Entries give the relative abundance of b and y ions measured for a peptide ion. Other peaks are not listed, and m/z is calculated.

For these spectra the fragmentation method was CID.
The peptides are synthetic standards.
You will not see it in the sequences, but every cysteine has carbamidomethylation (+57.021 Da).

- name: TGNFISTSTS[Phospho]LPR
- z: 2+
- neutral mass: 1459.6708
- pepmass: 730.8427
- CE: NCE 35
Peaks
272.172,589 <y2>; 273.119,110 <b3>; 370.671,10 <y6(2+)>; 385.256,170 <y3>; 420.188,220 <b4>; 421.194,60 <y7(2+)>;
521.252,20 <y9(2+)>; 533.272,350 <b5>; 620.304,50 <b6>; 651.808,40 <y11(2+)>; 680.319,20 <y12(2+)>; 721.352,280 <b7>;
740.334,70 <y6>; 841.382,130 <y7>; 909.431,10 <b9>; 928.414,999 <y8>; 1041.498,380 <y9>; 1076.430,30 <b10>;
1188.566,70 <y10>; 1189.514,180 <b11>

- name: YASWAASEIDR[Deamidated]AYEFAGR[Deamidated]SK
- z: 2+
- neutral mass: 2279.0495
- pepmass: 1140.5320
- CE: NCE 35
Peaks
391.230,70 <y3>; 448.251,310 <y4>; 508.219,40 <b4>; 519.289,310 <y5>; 579.256,80 <b5>; 650.293,140 <b6>;
651.310,50 <y11(2+)>; 666.357,649 <y6>; 737.325,20 <b7>; 743.336,10 <b13(2+)>; 795.400,819 <y7>; 807.857,10 <b14(2+)>;
815.889,20 <y14(2+)>; 866.368,170 <b8>; 881.391,20 <b15(2+)>; 886.926,20 <y16(2+)>; 916.910,80 <b16(2+)>; 945.421,50 <b17(2+)>;
958.463,949 <y8>; 979.452,519 <b9>; 979.966,340 <y17(2+)>; 1023.482,120 <y18(2+)>; 1029.500,999 <y9>; 1059.000,60 <y19(2+)>;
1067.479,70 <b19(2+)>; 1094.479,400 <b10>; 1186.585,340 <y10>; 1251.564,160 <b11>; 1301.612,789 <y11>; 1322.601,280 <b12>;
1414.696,460 <y12>; 1485.664,290 <b13>; 1543.739,190 <y13>; 1614.707,420 <b14>; 1630.771,360 <y14>; 1701.808,320 <y15>;
1761.776,190 <b15>; 1772.845,100 <y16>; 1832.813,170 <b16>; 1889.834,40 <b17>

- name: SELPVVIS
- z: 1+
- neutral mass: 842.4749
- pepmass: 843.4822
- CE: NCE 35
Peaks
427.219,10 <b4>; 514.324,250 <y5>; 526.287,80 <b5>; 625.356,649 <b6>; 627.408,80 <y6>; 738.440,999 <b7>